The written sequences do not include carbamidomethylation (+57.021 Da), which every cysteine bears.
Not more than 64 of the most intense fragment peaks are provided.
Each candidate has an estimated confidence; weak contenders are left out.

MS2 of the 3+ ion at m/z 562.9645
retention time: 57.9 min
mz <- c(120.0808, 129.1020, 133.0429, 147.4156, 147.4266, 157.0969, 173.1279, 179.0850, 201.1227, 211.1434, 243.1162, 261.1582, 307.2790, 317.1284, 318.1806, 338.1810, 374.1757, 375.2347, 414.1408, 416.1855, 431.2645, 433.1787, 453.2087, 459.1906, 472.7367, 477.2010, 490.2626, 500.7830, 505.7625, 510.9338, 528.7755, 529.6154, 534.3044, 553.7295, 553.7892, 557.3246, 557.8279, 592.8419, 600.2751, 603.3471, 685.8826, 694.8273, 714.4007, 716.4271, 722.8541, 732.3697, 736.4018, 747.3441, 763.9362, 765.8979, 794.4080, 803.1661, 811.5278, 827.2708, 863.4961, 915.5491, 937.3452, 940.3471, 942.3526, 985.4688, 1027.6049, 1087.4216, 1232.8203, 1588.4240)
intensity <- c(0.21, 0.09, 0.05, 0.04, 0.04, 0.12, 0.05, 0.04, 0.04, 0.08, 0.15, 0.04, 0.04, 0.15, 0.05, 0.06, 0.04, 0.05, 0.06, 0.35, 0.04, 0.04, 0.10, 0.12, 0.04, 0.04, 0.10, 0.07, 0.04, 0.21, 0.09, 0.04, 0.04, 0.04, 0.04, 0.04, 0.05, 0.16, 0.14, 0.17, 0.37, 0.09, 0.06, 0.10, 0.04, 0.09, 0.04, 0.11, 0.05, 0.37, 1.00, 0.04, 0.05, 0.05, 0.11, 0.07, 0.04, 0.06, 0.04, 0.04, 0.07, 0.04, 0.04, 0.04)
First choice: VGCWALHFLLDLSR 99%
Chemical formula: C78H119N21O19S; Share of listed intensity explained: 55%; Bond coverage: 11 of 13
Assignments: 375.2347: y3; 490.2626: y4; 603.3471: y5; 716.4271: y6; 863.4961: y7; 500.7830: y8²⁺; 557.3246: y9²⁺; 592.8419: y10²⁺; 685.8826: y11²⁺; 765.8979: y12²⁺; 510.9338: y12³⁺; 794.4080: y13²⁺; 157.0969: b2; 317.1284: b3; 129.1020: a2; 173.1279: int. LS-CO; 201.1227: int. LS; 261.1582: int. FL; 120.0808: immonium F; 133.0429: immonium C(cam)

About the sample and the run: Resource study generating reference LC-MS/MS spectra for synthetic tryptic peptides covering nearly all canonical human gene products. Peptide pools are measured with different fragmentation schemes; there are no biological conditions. Recorded for this sample: run type: standard. Fragmentation method: HCD. Origin: chemical peptide synthesis.